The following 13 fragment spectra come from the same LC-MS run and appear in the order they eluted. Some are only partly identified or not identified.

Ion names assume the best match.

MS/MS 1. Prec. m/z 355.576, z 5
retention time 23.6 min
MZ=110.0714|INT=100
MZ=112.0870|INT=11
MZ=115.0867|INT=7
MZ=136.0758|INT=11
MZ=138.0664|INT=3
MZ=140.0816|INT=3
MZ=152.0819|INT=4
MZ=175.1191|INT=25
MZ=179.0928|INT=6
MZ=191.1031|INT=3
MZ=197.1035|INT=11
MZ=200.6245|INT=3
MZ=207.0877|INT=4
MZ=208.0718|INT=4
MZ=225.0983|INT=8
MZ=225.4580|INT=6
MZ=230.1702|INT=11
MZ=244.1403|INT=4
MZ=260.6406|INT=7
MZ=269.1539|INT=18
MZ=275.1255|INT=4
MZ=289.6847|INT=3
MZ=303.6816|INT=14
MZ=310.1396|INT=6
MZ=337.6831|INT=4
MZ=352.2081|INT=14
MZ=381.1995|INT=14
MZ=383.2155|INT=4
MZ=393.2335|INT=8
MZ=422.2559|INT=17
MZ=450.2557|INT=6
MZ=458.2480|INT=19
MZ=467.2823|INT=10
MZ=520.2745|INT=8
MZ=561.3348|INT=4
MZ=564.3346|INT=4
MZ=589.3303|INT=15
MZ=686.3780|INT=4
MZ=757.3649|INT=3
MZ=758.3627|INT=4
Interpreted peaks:
175.1191,y(1) +R
393.2335,b(1) +[+229.1629]-Y
450.2557,b(2) +G
303.6816,b(3)(2+) +R
352.2081,b(4)(2+) +P
458.2480,b(6)(2+) +PD
200.6245,y(3)-H3PO4(2+)
269.1539,y(4)-H3PO4(2+)
337.6831,y(5)-H3PO4(2+)
381.1995,y(6)-H3PO4(2+)
589.3303,b(3)-NH3
686.3780,b(4)-NH3
422.2559,a(2)
197.1035,int. SH-CO
207.0877,int. SH-H2O
225.0983,int. SH
275.1255,int. HH
310.1396,int. PPD
110.0714,Imm-H
112.0870,Imm-R-NH3
136.0758,Imm-Y
230.1702,intact tag
Putative peptide: [+229.1629]-YGRPPDSHHS[+79.9663]RR
Estimated confidence: 98%
Molecular formula: C69[13C]4H114N26[15N]O23P | Neutral mass: 1772.844 Da | Order taken from the database: P5-D6, S7-R11

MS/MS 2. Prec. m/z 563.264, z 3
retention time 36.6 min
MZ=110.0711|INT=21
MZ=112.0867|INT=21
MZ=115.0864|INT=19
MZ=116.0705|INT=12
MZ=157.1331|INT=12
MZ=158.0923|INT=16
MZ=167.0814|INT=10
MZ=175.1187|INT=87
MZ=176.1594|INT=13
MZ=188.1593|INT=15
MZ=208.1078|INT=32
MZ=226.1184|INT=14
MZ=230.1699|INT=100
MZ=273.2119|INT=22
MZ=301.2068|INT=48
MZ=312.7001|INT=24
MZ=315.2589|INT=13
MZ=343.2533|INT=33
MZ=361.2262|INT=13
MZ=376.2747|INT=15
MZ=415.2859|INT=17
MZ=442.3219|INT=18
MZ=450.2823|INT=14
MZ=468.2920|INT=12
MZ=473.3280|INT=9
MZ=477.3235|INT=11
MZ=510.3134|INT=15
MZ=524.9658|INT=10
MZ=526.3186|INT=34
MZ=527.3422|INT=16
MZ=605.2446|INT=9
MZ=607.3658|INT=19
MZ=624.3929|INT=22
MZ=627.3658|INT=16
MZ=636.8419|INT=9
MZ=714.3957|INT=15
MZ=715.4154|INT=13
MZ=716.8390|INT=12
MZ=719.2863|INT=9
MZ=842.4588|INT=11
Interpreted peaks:
175.1187,y(1) +R
343.2533,b(1) +[+229.1629]-L
442.3219,b(2) +V
715.4154,b(5) +TGD
158.0923,y(1)-NH3
605.2446,y(5)-H3PO4
719.2863,y(6)-H3PO4
315.2589,a(1)
112.0867,Imm-R-NH3
230.1699,intact tag
Putative peptide: [+229.1629]-LVTGDRNNS[+79.9663]SC[+57.0215]R
Estimated confidence: 65%
Lower-ranked matches: [+229.1629]-LVTGDRNNSS[+79.9663]C[+57.0215]R (35%)
Neutral mass: 1686.770 Da

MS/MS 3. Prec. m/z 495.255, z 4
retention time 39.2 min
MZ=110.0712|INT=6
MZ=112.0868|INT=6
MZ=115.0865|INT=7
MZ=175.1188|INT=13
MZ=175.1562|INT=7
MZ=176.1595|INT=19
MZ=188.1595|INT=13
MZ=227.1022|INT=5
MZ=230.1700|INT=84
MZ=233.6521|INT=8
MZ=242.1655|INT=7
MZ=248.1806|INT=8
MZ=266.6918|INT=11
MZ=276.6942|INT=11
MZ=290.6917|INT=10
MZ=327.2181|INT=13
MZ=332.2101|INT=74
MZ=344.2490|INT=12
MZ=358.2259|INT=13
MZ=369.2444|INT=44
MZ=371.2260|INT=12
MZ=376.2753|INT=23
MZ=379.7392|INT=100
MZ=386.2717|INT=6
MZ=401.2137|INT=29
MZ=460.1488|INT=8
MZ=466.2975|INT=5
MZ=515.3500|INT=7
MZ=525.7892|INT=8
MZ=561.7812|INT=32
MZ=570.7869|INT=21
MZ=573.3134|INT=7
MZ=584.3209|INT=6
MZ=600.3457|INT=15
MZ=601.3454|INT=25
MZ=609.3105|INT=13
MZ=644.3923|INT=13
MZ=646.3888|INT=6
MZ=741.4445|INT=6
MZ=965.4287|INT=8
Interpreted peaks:
376.2753,y(1) +K[+229.1629]
266.6918,y(2)(2+) +R
379.7392,y(4)(2+) +PE
609.3105,y(8)(2+)
386.2717,b(1) +[+229.1629]-R
242.1655,b(2)(2+) +P
290.6917,b(3)(2+) +P
515.3500,y(2)-NH3
644.3923,y(3)-NH3
741.4445,y(4)-NH3
371.2260,y(4)-NH3(2+)
466.2975,b(2)-NH3
233.6521,b(2)-NH3(2+)
332.2101,b(4)-H3PO4(2+)
561.7812,b(8)-H3PO4(2+)
227.1022,int. PE
460.1488,int. PC[+57.0215]SD
112.0868,Imm-R-NH3
230.1700,intact tag
Putative peptide: [+229.1629]-RPPT[+79.9663]PC[+57.0215]SDPERK[+229.1629]
Estimated confidence: 99%
Molecular formula: C75[13C]8H139N22[15N]2O27PS | Neutral mass: 1976.991 Da | Order taken from the database: P5-D8, P9-E10

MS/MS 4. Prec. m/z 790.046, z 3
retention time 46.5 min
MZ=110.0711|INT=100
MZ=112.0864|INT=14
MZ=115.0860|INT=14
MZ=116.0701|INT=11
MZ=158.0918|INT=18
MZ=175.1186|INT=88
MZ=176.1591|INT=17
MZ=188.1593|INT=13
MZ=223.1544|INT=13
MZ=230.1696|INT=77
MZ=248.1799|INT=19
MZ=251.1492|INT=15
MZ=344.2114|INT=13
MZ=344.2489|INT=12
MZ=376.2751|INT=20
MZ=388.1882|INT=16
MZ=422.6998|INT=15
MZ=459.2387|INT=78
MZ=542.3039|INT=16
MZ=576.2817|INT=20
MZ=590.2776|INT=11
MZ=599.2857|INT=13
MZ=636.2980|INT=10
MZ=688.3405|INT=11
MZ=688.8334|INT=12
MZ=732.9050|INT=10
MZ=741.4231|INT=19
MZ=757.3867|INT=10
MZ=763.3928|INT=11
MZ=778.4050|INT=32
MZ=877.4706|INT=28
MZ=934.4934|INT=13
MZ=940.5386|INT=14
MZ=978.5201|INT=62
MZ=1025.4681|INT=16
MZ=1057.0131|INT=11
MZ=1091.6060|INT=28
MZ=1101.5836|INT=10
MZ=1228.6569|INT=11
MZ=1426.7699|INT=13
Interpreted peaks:
175.1186,y(1) +R
778.4050,y(7)
877.4706,y(8) +V
978.5201,y(9) +T
1091.6060,y(10) +L
1228.6569,y(11) +H
1426.7699,y(13) +PT
344.2114,b(1) +[+229.1629]-N
459.2387,b(2) +D
388.1882,b(4)(2+) +C[+57.0215]R
158.0918,y(1)-NH3
422.6998,b(5)-H3PO4(2+)
590.2776,b(8)-H3PO4(2+)
757.3867,p-H3PO4(3+)
223.1544,int. HL-CO
251.1492,int. HL
110.0711,Imm-H
112.0864,Imm-R-NH3
230.1696,intact tag
Putative peptide: [+229.1629]-NDC[+57.0215]RS[+79.9663]PTHLTVSSTNTLR
Estimated confidence: 99%
Molecular formula: C90[13C]4H160N30[15N]O36PS | Neutral mass: 2367.116 Da | Order taken from the database: C3-R4, P6-T7, S12-L17

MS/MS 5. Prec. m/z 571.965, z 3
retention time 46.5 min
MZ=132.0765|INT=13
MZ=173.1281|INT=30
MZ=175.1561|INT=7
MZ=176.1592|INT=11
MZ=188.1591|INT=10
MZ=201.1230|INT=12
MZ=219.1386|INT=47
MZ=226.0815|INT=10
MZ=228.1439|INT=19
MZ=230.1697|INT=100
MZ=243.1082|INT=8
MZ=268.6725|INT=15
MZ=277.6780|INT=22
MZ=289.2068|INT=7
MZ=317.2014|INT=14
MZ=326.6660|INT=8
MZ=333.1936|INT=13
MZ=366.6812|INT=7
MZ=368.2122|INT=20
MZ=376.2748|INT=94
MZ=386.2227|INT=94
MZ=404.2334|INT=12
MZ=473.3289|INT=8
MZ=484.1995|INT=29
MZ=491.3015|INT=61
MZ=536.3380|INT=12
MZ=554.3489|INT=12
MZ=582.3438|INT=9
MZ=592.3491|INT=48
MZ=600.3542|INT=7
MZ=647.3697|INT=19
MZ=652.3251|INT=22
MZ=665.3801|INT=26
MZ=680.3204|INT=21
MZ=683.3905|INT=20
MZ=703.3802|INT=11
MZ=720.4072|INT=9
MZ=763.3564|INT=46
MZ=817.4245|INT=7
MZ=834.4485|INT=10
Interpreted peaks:
376.2748,y(1) +K[+229.1629]
491.3015,y(2) +D
592.3491,y(3) +T
720.4072,y(4) +Q
834.4485,y(5) +N
317.2014,b(1) +[+229.1629]-S
484.1995,b(2) +S[+79.9663]
680.3204,b(4) +PV
703.3802,y(4)-NH3
817.4245,y(5)-NH3
386.2227,b(2)-H3PO4
582.3438,b(4)-H3PO4
683.3905,b(5)-H3PO4
763.3564,b(5)-H2O
289.2068,a(1)
652.3251,a(4)
173.1281,int. VT-CO
201.1230,int. VT
243.1082,int. NQ
230.1697,intact tag
Putative peptide: [+229.1629]-SS[+79.9663]PVTVNQTDK[+229.1629]
Estimated confidence: 98%
Molecular formula: C64[13C]8H123N16[15N]2O27P | Neutral mass: 1712.873 Da | Order taken from the database: P3-V4, T5-V6

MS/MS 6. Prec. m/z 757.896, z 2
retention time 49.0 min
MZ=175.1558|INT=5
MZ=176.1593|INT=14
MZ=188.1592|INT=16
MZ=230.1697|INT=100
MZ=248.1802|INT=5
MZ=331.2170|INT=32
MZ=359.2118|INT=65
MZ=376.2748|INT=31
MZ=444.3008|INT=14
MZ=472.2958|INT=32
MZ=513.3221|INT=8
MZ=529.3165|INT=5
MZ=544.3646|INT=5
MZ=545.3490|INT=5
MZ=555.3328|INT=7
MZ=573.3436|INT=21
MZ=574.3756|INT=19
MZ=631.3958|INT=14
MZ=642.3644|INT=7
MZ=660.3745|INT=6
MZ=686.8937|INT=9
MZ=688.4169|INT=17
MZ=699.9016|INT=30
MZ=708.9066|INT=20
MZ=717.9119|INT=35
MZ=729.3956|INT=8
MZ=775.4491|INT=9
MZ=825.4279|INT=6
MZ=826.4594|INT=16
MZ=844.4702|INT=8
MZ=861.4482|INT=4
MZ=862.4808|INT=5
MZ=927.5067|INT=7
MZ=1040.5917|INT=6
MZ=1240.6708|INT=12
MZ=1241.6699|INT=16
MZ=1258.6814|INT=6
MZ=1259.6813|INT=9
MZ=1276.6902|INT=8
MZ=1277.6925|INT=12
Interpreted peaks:
376.2748,y(1) +K[+229.1629]
574.3756,y(3) +PT
631.3958,y(4) +G
688.4169,y(5) +G
775.4491,y(6) +S
359.2118,b(1) +[+229.1629]-E
472.2958,b(2) +L
573.3436,b(3) +T
844.4702,y(7)-H3PO4
555.3328,b(3)-H2O
642.3644,b(4)-H3PO4
729.3956,b(5)-H3PO4
331.2170,a(1)
444.3008,a(2)
545.3490,a(3)
708.9066,p-H3PO4(2+)
230.1697,intact tag
Putative peptide: [+229.1629]-ELTS[+79.9663]SGGPTK[+229.1629]
Estimated confidence: 50%
Lower-ranked matches: [+229.1629]-ELTSS[+79.9663]GGPTK[+229.1629] (40%); [+229.1629]-ELT[+79.9663]SSGGPTK[+229.1629] (10%)
Neutral mass: 1513.777 Da

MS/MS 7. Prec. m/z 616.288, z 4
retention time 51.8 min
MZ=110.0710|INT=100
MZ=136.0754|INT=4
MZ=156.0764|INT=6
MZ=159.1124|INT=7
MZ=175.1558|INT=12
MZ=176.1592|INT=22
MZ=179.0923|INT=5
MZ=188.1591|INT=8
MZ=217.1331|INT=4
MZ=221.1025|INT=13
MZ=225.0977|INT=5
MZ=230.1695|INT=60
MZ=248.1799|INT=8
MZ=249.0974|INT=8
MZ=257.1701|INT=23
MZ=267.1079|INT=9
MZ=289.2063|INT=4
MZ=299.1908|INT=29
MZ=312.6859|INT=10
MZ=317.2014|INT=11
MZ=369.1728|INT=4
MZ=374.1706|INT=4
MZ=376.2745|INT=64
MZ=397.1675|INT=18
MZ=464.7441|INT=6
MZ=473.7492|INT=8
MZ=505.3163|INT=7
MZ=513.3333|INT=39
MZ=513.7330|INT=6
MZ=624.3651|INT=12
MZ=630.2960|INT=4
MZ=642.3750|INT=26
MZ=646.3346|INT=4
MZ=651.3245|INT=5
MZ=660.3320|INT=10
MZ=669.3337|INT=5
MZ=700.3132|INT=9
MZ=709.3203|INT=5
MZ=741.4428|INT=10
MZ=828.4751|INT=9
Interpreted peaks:
376.2745,y(1) +K[+229.1629]
513.3333,y(2) +H
257.1701,y(2)(2+)
642.3750,y(3) +E
741.4428,y(4) +V
828.4751,y(5) +S
397.1675,b(1) +[+229.1629]-S[+79.9663]
624.3651,y(3)-H2O
312.6859,y(3)-H2O(2+)
513.7330,b(7)-H3PO4(2+)
700.3132,b(10)-H3PO4(2+)
369.1728,a(1)
225.0977,int. HS
249.0974,int. EH-H2O
267.1079,int. EH
374.1706,int. PFE
110.0710,Imm-H
136.0754,Imm-Y
230.1695,intact tag
Putative peptide: [+229.1629]-S[+79.9663]PYGSRS[+79.9663]PFEHSVEHK[+229.1629]
Estimated confidence: 70%
Lower-ranked matches: [+229.1629]-S[+79.9663]PYGS[+79.9663]RSPFEHSVEHK[+229.1629] (15%); [+229.1629]-S[+79.9663]PY[+79.9663]GSRSPFEHSVEHK[+229.1629] (10%)
Neutral mass: 2461.123 Da

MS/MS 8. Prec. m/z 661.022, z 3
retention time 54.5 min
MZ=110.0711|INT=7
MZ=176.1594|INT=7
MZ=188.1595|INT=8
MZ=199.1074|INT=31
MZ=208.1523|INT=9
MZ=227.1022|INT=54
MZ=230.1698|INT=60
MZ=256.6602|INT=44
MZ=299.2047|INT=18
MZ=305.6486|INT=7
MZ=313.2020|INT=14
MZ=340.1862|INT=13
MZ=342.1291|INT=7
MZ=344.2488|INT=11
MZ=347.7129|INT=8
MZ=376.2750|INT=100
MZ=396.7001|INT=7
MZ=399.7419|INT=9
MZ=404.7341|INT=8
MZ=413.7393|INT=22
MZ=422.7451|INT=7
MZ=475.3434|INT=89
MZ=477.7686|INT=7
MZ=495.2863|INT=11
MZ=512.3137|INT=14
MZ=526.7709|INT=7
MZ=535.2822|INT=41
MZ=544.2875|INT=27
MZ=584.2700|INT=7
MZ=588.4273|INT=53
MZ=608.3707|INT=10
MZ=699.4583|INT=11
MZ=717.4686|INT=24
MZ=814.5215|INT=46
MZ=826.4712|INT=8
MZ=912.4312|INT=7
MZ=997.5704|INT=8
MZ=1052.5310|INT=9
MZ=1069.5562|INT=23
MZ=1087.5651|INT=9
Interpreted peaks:
376.2750,y(1) +K[+229.1629]
475.3434,y(2) +V
588.4273,y(3) +I
717.4686,y(4) +E
814.5215,y(5) +P
305.6486,b(3)(2+) +[+229.1629]-RGS[+79.9663]
584.2700,b(9)(2+)
699.4583,y(4)-H2O
512.3137,b(3)-H3PO4
256.6602,b(3)-H3PO4(2+)
313.2020,b(4)-H3PO4(2+)
396.7001,b(5)-H2O(2+)
826.4712,b(6)-H3PO4
413.7393,b(6)-H3PO4(2+)
477.7686,b(8)-H3PO4(2+)
1069.5562,b(9)-H3PO4
535.2822,b(9)-H3PO4(2+)
199.1074,int. PE-CO
227.1022,int. PE
340.1862,int. PEI
342.1291,int. DPE
230.1698,intact tag
Putative peptide: [+229.1629]-RGS[+79.9663]LSNAGDPEIVK[+229.1629]
Estimated confidence: 99%
Molecular formula: C76[13C]8H144N21[15N]2O29P | Neutral mass: 1980.044 Da | Order taken from the database: R1-S3, L4-D9

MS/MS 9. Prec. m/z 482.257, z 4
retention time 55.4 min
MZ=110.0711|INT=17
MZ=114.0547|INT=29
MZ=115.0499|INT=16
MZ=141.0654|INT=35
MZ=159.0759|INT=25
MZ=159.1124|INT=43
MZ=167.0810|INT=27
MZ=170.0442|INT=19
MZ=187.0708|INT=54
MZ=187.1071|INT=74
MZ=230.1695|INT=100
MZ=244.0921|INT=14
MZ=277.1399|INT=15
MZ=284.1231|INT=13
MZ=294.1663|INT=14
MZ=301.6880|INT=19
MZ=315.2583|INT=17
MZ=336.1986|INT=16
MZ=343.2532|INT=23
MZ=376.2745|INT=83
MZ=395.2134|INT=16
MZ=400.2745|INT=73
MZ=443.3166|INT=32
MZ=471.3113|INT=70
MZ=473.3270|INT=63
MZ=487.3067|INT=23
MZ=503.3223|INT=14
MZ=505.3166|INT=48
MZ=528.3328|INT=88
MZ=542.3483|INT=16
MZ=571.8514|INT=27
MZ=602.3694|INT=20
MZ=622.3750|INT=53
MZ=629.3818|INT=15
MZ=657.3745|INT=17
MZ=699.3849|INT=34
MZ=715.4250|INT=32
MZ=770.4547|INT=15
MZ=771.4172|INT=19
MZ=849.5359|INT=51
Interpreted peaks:
376.2745,y(1) +K[+229.1629]
473.3270,y(2) +P
114.0547,b(1) +[+42.0106]-A
542.3483,y(3)-H3PO4
849.5359,y(6)-H3PO4
503.3223,y(7)-H3PO4(2+)
571.8514,y(8)-H3PO4(2+)
622.3750,y(9)-H3PO4(2+)
715.4250,y(11)-H3PO4(2+)
167.0810,b(2)-H2O
395.2134,int. THR
110.0711,Imm-H
230.1695,intact tag
Putative peptide: [+42.0106]-AADVSVTHRPPLS[+79.9663]PK[+229.1629]
Estimated confidence: 99%
Molecular formula: C79[13C]4H138N22[15N]O27P | Neutral mass: 1924.999 Da | Order taken from the database: A2-S13

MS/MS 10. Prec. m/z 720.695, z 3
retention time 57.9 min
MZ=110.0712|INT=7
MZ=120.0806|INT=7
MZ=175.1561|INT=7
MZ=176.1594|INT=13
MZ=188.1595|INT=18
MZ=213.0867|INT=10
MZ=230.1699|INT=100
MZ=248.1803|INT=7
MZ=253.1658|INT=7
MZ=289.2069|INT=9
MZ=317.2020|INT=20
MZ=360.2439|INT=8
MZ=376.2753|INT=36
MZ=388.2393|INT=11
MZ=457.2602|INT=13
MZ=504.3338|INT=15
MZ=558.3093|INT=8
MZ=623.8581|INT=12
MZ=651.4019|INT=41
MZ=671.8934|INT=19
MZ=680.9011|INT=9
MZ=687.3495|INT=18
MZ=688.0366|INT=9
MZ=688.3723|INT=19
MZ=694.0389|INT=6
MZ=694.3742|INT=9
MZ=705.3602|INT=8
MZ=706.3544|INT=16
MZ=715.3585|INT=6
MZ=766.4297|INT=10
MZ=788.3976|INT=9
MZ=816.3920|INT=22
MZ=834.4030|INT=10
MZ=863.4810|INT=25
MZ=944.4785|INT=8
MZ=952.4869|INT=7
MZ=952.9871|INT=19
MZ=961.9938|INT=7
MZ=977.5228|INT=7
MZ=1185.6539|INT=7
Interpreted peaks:
376.2753,y(1) +K[+229.1629]
504.3338,y(2) +Q
651.4019,y(3) +F
766.4297,y(4) +D
863.4810,y(5) +P
977.5228,y(6) +N
623.8581,y(8)(2+) +LR
317.2020,b(1) +[+229.1629]-S
388.2393,b(2) +A
457.2602,b(3)-H3PO4
558.3093,b(4)-H3PO4
687.3495,b(5)-H3PO4
816.3920,b(6)-H3PO4
706.3544,b(11)-H3PO4(2+)
289.2069,a(1)
360.2439,a(2)
688.0366,p-H3PO4(3+)
213.0867,int. PD
120.0806,Imm-F
230.1699,intact tag
688.3723,p-H3PO4(3+) iso1
Putative peptide: [+229.1629]-SAS[+79.9663]TEELRNPDFQK[+229.1629]
Estimated confidence: 85%
Lower-ranked matches: [+229.1629]-SAST[+79.9663]EELRNPDFQK[+229.1629] (15%)
Molecular formula: C84[13C]8H149N22[15N]2O33P | Neutral mass: 2159.063 Da | Order taken from the database: S3-E6, L7-R8

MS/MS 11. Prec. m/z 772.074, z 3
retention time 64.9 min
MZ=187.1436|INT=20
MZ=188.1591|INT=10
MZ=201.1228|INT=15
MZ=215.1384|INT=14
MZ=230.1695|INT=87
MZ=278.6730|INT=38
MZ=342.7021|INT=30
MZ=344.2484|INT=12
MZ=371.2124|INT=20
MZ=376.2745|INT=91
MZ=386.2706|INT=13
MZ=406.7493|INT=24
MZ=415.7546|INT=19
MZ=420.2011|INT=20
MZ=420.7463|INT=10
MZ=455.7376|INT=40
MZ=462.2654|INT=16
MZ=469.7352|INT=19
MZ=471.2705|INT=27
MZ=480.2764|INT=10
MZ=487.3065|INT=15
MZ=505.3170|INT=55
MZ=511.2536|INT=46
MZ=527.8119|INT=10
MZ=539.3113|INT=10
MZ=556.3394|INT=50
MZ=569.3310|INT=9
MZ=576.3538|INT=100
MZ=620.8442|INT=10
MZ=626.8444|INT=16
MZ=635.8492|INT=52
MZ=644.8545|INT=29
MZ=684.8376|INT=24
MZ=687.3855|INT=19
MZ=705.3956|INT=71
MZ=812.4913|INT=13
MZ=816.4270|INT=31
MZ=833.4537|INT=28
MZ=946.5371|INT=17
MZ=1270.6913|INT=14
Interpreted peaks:
376.2745,y(1) +K[+229.1629]
505.3170,y(2) +E
576.3538,y(3) +A
705.3956,y(4) +E
833.4537,y(5) +Q
946.5371,y(6) +L
386.2706,b(1) +[+229.1629]-R
420.2011,b(5)(2+)
469.7352,b(6)(2+) +V
684.8376,b(10)(2+)
487.3065,y(2)-H2O
687.3855,y(4)-H2O
816.4270,y(5)-NH3
556.3394,b(3)-H3PO4
278.6730,b(3)-H3PO4(2+)
342.7021,b(4)-H3PO4(2+)
371.2124,b(5)-H3PO4(2+)
420.7463,b(6)-H3PO4(2+)
471.2705,b(7)-H3PO4(2+)
511.2536,b(7)-H2O(2+)
527.8119,b(8)-H3PO4(2+)
1270.6913,b(10)-H3PO4
635.8492,b(10)-H3PO4(2+)
187.1436,int. TL-CO
201.1228,int. VT
215.1384,int. TL
230.1695,intact tag
Putative peptide: [+229.1629]-RST[+79.9663]QGVTLTDLQEAEK[+229.1629]
Estimated confidence: 75%
Lower-ranked matches: [+229.1629]-RS[+79.9663]TQGVTLTDLQEAEK[+229.1629] (20%)
Neutral mass: 2313.200 Da

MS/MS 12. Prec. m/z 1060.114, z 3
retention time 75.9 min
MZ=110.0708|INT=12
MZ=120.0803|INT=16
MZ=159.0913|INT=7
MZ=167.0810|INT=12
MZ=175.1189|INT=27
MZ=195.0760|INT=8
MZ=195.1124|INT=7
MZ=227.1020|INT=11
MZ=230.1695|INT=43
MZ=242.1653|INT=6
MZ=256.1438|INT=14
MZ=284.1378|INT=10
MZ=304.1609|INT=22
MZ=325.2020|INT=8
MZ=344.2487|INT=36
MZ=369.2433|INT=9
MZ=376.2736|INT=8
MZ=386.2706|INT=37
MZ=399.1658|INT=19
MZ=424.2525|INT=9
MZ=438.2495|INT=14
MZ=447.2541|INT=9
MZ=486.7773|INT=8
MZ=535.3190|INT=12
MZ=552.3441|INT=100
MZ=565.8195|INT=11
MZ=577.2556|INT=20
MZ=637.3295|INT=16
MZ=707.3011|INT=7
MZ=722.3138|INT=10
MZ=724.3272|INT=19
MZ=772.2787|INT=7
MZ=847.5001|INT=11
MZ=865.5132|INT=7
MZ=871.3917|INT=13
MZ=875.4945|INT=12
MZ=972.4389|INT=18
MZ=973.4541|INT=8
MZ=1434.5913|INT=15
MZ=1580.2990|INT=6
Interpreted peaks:
175.1189,y(1) +R
304.1609,y(2) +E
577.2556,y(5) +GSE
724.3272,y(6) +F
871.3917,y(7) +F
972.4389,y(8) +T
1434.5913,y(13)
386.2706,b(1) +[+229.1629]-R
242.1653,b(2)(2+) +P
707.3011,y(6)-NH3
552.3441,b(3)-H3PO4
325.2020,b(4)-H3PO4(2+)
875.4945,b(6)-H3PO4
438.2495,b(6)-H3PO4(2+)
486.7773,b(7)-H3PO4(2+)
637.3295,b(9)-H3PO4(2+)
195.1124,int. PP
227.1020,int. PE
256.1438,int. PW-CO
284.1378,int. PW
399.1658,int. PWD
722.3138,int. PPEPWD
772.2787,int. PWDEED
120.0803,Imm-F
159.0913,Imm-W
230.1695,intact tag
Putative peptide: [+229.1629]-RPS[+79.9663]PPEPWDEEDGASC[+57.0215]STFFGSEER
Estimated confidence: 99%
Molecular formula: C130[13C]4H194N34[15N]O51PS | Neutral mass: 3177.320 Da | Order taken from the database: S3-D12, G13-S17, G21-E23

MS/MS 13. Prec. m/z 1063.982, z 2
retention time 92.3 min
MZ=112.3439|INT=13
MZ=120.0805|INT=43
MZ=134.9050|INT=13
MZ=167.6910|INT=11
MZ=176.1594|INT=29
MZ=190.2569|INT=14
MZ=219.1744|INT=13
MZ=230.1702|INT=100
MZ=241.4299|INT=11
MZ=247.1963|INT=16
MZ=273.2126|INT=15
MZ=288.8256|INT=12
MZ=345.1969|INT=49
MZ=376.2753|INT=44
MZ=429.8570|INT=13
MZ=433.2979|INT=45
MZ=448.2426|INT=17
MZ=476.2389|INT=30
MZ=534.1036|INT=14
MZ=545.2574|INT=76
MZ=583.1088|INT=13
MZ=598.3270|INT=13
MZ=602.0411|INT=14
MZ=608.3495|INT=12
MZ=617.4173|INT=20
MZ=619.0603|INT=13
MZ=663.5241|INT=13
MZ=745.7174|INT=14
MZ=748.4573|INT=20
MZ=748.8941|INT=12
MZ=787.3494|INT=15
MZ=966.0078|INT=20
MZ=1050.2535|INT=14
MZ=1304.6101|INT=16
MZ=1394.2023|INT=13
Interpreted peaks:
376.2753,y(1) +K[+229.1629]
433.2979,y(2) +G
617.4173,y(4) +AL
748.4573,y(5) +M
345.1969,b(1) +[+229.1629]-D
476.2389,b(2) +M
545.2574,b(3)-H3PO4
448.2426,a(2)
230.1702,intact tag
Putative peptide: [+229.1629]-DMS[+79.9663]PLS[+79.9663]ETEMALGK[+229.1629]
Estimated confidence: 55%
Lower-ranked matches: [+229.1629]-DMS[+79.9663]PLSET[+79.9663]EMALGK[+229.1629] (40%)
Neutral mass: 2125.949 Da

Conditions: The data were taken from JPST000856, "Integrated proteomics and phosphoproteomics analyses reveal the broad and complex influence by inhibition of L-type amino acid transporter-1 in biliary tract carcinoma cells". Sample source (organism): Homo sapiens. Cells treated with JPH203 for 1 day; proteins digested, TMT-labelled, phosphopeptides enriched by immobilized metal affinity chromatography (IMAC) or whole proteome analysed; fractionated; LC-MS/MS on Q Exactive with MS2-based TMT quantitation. The protease here was trypsin. Instrument = Q Exactive.